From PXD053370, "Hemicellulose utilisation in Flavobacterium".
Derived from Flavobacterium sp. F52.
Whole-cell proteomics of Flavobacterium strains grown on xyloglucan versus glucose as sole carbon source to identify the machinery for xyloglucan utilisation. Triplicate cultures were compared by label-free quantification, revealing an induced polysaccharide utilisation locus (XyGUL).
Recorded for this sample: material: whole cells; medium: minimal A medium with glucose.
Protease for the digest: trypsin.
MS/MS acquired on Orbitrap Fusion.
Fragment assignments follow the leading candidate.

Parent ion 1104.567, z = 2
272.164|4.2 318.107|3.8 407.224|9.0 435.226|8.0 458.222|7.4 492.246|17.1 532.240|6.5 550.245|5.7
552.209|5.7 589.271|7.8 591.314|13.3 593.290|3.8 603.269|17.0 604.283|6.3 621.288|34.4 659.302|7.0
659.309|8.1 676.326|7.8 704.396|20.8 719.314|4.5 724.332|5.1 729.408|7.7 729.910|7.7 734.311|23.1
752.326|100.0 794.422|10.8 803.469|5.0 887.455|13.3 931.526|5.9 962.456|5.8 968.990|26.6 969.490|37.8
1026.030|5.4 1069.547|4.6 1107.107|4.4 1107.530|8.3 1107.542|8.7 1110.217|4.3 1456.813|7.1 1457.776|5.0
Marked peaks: 492.246 (y4), 591.314 (y5 +V), 704.396 (y6 +L), 803.469 (y7 +V), 931.526 (y8 +Q), 1456.813 (y13), 794.422 (y14^2 +M), 887.455 (y16^2 +N[Deamidated]A), 968.990 (y17^2 +Y), 272.164 (b3 +ASI), 435.226 (b4 +Y), 550.245 (b5 +N[Deamidated]), 621.288 (b6 +A), 752.326 (b7 +M), 962.456 (b9 +PI), 532.240 (b5-18), 603.269 (b6-18), 734.311 (b7-18), 593.290 (a6), 724.332 (a7), 969.490 (y17^2+i)
Putative IDs:
1. ASIYN[Deamidated]AMPIESVQVLVDVMK: 0.99
PTMs: deamidation on N5
Matched intensity: 75%
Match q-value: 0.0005
Protein match: Phosphoserine aminotransferase (serC, A0A444VUA8)
Measured neutral mass: 2207.119 Da
Order not shown by the fragments: A1-I3, P8-I9, E10-V12, D17-K20